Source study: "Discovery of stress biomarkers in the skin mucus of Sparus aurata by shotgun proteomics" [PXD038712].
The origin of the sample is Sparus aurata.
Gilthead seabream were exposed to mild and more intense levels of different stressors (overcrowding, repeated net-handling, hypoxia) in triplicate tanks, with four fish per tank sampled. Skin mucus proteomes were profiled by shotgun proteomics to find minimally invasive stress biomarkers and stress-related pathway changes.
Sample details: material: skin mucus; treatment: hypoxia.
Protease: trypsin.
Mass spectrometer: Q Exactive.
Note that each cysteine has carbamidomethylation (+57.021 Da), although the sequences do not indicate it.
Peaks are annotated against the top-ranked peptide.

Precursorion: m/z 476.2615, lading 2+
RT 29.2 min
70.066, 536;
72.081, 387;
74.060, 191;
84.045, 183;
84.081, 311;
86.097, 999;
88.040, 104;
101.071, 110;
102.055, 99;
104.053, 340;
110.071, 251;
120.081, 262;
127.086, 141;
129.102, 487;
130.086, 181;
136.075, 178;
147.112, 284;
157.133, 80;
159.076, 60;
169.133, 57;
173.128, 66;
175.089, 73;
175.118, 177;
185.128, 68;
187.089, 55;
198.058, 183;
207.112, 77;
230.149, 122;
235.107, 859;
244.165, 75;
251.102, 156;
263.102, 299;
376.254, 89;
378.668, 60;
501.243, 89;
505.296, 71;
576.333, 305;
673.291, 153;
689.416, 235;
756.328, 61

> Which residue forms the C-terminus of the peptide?
Lysine (K).

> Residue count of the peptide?
8 residues long.

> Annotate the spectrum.
y1+ +K (147.112), y3+ +TK (376.254), y4+ +E (505.296), y5+ +A (576.333), y6+ +L (689.416), b2+ +DF (263.102), y1-H2O+ (129.102), y1-NH3+ (130.086), a1+ (88.040), a2+ (235.107), internal-LA-CO (157.133), internal-LA (185.128), internal-TK (230.149), imm. T (74.060), imm. E-H2O (84.045), imm. K-NH3 (84.081), imm. L/I (86.097), imm. E (102.055), imm. F (120.081)

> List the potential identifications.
{"DFLAETKK": "99%"}

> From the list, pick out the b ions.
b2.

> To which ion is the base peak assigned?
m/z 86.097 represents imm. L/I, namely the immonium ion of leucine or isoleucine.

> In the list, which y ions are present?
y1, y3, y4, y5 and y6.

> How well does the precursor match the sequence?
With a calculated m/z of 476.2609, the error comes to +1.2 ppm.